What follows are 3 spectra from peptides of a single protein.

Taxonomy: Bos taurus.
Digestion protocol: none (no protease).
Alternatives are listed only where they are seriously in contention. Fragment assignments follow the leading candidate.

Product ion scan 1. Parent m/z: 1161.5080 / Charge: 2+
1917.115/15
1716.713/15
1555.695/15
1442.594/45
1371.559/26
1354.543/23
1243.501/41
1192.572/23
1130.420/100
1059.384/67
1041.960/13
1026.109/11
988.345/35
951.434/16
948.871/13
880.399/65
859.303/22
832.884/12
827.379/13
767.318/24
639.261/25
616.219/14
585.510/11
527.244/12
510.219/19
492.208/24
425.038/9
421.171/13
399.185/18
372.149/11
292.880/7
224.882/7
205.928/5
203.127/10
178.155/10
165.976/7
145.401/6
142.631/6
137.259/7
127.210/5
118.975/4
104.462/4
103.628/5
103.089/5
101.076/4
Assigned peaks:
y3	372.149
y5	616.219
y7	859.303
y8	988.345
y9	1059.384
y10	1130.420
y11	1243.501
y12	1371.559
y13	1442.594
y14	1555.695
b5	510.219
b6	639.261
b7	767.318
b8	880.399
b9	951.434
b11	1192.572
y12-NH3	1354.543
b4-H2O	421.171
b5-H2O	492.208
int EPTA	399.185
int PTAEQ	527.244
Possible peptides:
1. (pyro)-QEPTAEQLAQIAAENEEDEHS, probability 99%

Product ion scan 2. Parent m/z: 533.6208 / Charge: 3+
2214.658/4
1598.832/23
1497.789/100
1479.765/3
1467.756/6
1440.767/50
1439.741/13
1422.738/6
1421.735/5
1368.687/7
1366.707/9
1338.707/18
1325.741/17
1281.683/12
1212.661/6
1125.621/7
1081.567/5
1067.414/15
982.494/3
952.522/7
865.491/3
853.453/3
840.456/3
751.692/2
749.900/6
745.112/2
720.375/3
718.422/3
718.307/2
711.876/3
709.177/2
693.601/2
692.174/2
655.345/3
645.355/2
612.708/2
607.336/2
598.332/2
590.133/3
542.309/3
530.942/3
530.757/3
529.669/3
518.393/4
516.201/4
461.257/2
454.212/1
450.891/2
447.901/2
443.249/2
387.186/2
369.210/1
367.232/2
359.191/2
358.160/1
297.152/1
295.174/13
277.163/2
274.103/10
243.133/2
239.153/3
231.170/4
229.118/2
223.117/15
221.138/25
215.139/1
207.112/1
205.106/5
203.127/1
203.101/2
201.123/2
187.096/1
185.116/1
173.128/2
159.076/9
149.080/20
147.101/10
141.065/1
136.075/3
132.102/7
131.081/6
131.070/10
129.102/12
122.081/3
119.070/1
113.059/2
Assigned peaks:
y1	132.102
y2	231.170
y9(2+)	542.309
y10	1212.661
y11	1325.741
y12	1440.767
y13	1497.789
b2	159.076
b3	274.103
b4	387.186
b12	1368.687
b13	1467.756
b2-H2O	141.065
a2	131.081
a4	359.191
a13	1439.741
precursor	1598.832
int DL-CO	201.123
int LE-CO	215.139
int DL	229.118
int LE	243.133
int DLE	358.160
Possible peptides:
1. TGDLESFKKQSFVL, probability 99%

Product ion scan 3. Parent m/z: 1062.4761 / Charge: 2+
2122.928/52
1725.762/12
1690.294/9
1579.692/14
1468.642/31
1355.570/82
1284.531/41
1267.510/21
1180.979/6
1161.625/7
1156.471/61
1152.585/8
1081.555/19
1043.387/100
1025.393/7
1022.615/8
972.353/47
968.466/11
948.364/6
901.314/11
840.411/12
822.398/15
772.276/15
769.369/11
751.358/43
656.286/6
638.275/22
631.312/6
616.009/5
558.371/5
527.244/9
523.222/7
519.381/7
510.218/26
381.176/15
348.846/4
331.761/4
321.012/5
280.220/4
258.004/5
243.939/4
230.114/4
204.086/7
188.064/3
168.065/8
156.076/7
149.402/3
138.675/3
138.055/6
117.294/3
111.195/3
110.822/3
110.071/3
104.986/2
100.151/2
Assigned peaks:
y1	156.076
y6	772.276
y7	901.314
y8	972.353
y9	1043.387
y10	1156.471
y11	1284.531
y12	1355.570
y13	1468.642
y15	1725.762
b6	656.286
b7	769.369
b8	840.411
b9	968.466
b10	1081.555
b11	1152.585
y11-NH3	1267.510
y14-NH3	1579.692
b4-H2O	381.176
b5-H2O	510.218
b6-H2O	638.275
b7-H2O	751.358
b8-H2O	822.398
int PTAEQ	527.244
immonium H	110.071
Possible peptides:
1. EPTAEQLAQIAAENEEDEH, probability 99%

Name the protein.
Rho GDP-dissociation inhibitor 1 (ARHGDIA, P19803).

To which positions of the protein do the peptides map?
QEPTAEQLAQIAAENEEDEHS (4-24), EPTAEQLAQIAAENEEDEH (5-23), TGDLESFKKQSFVL (91-104).

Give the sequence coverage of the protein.
17% of the sequence (35 out of 204 residues).